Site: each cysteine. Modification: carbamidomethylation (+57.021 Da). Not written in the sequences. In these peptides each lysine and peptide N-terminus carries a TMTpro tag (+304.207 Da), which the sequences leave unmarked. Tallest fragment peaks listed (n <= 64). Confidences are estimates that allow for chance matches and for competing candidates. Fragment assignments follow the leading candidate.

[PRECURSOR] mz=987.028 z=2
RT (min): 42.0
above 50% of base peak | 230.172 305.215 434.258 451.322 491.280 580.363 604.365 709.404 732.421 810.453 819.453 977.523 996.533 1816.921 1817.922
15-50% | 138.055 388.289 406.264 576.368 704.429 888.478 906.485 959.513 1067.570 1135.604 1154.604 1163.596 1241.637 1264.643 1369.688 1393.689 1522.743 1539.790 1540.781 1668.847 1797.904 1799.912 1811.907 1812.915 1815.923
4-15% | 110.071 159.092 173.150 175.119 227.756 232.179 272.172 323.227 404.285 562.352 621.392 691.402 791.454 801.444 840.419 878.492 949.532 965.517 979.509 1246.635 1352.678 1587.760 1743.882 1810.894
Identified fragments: imm W (159.092), intact tag (305.215), a1 (406.264), b1 (434.258), y1 (451.322), b2 (491.280), y2-H2O (562.352), a3 (576.368), y2 (580.363), b3 (604.365), y3-H2O (691.402), a4 (704.429), y3 (709.404), b4 (732.421), a5 (791.454), b5-H2O (801.444), y4 (810.453), b5 (819.453), a6 (878.492), b6-H2O (888.478), b6 (906.485), a7 (949.532), b7-H2O (959.513), b7 (977.523), y5-NH3 (979.509), y5 (996.533), y6 (1067.570), a8 (1135.604), y7 (1154.604), b8 (1163.596), y8 (1241.637), b9-H2O (1246.635), b9 (1264.643), y9-NH3 (1352.678), y9 (1369.688), b10 (1393.689), b11 (1522.743), y11 (1539.790), y11 13C (1540.781)
Candidate: EGLQSSAWTEEK [secure]
Modifications: only the fixed ones
Chemical formula: C74[13C]14H139N17[15N]4O29
Calculated monoisotopic mass: 1972.0399 Da
Bond coverage: 11 of 11
From protein: Ninein (NIN, Q8N4C6)
Observed mass: 1972.041 Da

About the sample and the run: The sample was obtained from Homo sapiens. Sample details: material: cells. Digestion enzyme: trypsin. The peptide ions were fragmented by HCD.